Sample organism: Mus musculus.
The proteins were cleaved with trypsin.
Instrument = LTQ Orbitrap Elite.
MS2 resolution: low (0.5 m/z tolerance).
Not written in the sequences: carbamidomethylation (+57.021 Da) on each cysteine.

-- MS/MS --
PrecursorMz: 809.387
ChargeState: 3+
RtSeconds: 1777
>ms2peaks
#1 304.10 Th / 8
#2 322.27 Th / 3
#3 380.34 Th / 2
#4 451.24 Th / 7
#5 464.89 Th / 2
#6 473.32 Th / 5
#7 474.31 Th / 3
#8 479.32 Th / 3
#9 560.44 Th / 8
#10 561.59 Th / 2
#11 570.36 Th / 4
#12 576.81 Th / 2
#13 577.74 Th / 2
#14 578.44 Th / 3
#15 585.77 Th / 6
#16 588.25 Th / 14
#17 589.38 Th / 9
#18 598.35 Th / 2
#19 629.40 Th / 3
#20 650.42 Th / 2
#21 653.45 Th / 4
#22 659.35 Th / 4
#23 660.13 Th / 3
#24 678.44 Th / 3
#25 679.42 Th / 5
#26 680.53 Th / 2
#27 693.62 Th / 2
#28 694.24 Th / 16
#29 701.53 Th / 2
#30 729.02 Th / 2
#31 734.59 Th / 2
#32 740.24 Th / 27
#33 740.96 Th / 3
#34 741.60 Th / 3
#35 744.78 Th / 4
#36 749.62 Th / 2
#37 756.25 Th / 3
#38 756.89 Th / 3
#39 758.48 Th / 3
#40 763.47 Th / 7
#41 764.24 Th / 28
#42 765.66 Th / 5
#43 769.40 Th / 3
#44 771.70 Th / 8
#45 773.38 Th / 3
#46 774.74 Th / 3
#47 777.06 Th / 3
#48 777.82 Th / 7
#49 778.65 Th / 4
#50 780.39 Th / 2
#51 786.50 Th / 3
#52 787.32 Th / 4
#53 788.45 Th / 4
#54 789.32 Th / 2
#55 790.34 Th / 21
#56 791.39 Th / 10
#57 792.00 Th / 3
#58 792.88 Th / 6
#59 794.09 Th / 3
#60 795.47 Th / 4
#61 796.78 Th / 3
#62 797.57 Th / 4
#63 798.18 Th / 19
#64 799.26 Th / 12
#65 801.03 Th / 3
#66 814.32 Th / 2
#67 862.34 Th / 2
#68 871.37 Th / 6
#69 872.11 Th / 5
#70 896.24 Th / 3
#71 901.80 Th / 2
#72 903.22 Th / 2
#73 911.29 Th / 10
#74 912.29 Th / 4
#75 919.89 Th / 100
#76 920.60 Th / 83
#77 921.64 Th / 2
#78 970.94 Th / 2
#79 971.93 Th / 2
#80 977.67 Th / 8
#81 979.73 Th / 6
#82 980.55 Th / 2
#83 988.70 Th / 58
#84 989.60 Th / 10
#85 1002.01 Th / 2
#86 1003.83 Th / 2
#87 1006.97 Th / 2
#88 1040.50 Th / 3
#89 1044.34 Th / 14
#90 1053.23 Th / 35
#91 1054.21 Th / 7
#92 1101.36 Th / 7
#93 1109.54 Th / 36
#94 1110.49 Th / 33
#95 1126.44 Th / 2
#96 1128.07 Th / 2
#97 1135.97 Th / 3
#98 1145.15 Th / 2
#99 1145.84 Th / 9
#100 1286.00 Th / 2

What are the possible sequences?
{"HALEHPEPESEQNGLERPGSGR": "high"}

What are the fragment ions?
473.32: y(5)
629.40: y(6)
585.77: y(11)(2+)
650.42: y(12)(2+)
694.24: y(13)(2+)
919.89: y(17)(2+)
988.70: y(18)(2+)
1053.23: y(19)(2+)
1109.54: y(20)(2+)
322.27: b(3)
451.24: b(4)
588.25: b(5)
814.32: b(7)
1040.50: b(9)
304.10: b(3)-18
740.24: y(20)(3+) or y(7)-18
798.18: y(15)-18(2+) or y(15)-17(2+)
1044.34: y(19)-18(2+) or y(19)-17(2+)

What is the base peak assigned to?
You are looking at y(17)(2+) at m/z 919.89, which corresponds to the last 17 residues (PEPESEQNGLERPGSGR), charge 2+.

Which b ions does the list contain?
b3, b4, b5, b7 and b9.

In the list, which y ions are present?
y5, y6, y11, y12, y13, y17, y18, y19 and y20.